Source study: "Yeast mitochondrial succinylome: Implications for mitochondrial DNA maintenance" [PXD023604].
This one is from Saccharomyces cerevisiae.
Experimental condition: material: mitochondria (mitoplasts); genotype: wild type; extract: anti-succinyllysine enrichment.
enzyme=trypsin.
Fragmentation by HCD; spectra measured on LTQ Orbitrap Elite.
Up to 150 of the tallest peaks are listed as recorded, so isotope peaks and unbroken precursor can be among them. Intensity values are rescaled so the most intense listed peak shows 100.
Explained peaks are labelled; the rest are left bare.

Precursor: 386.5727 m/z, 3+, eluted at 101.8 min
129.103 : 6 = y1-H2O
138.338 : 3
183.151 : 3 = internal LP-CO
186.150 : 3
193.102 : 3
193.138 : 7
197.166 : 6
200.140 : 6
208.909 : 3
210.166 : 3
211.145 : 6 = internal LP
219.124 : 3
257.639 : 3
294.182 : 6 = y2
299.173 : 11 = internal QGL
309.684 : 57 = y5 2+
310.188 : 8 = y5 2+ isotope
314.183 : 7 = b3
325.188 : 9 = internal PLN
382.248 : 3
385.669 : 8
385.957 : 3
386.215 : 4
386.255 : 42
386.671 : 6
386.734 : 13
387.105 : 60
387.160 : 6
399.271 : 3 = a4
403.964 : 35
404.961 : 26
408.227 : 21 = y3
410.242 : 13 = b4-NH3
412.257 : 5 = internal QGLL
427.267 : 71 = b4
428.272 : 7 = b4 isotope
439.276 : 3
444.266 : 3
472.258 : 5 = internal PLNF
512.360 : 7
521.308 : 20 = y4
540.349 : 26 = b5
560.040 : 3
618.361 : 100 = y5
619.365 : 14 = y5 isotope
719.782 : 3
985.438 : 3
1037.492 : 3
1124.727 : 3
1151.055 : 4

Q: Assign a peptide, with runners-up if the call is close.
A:
1) KQGLLPLNFK (confidence 0.99)

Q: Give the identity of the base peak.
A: The ion at m/z 618.361 is y5, corresponding to the last 5 residues (PLNFK), charge 1+.

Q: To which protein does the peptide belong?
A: Aconitate hydratase, mitochondrial (ACO1, P19414), residues 698 to 707.

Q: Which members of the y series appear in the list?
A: y2, y3, y4 and y5.